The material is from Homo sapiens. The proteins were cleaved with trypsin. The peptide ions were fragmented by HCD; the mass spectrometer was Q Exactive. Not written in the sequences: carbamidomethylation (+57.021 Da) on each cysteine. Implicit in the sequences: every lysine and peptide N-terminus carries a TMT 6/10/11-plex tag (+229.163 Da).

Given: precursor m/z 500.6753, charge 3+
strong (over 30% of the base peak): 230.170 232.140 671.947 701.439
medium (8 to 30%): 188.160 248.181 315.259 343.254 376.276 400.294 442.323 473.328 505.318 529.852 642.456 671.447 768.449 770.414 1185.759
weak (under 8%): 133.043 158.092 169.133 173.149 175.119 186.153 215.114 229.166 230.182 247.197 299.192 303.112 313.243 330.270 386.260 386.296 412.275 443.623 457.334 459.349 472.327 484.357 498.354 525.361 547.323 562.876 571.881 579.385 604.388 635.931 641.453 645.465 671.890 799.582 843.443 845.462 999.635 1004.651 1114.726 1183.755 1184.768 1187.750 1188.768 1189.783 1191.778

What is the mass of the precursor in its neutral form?
The neutral mass is 1499.004 Da, from (m/z − 1.00728) × 3.

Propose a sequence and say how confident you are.
1. LVKPVEK | 0.99

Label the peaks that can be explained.
376.276 -> y1; 505.318 -> y2; 604.388 -> y3; 701.439 -> y4; 529.852 -> y5++; 579.385 -> y6++; 343.254 -> b1; 442.323 -> b2; 799.582 -> b3; 400.294 -> b3++; 498.354 -> b5++; 562.876 -> b6++; 315.259 -> a1; 230.170 -> tag ion

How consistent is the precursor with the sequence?
m/z (calc) = 500.6758; error = -1.0 ppm.

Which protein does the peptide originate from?
Sterile alpha motif domain-containing protein 9 (SAMD9, Q5K651), residues 1404 to 1410.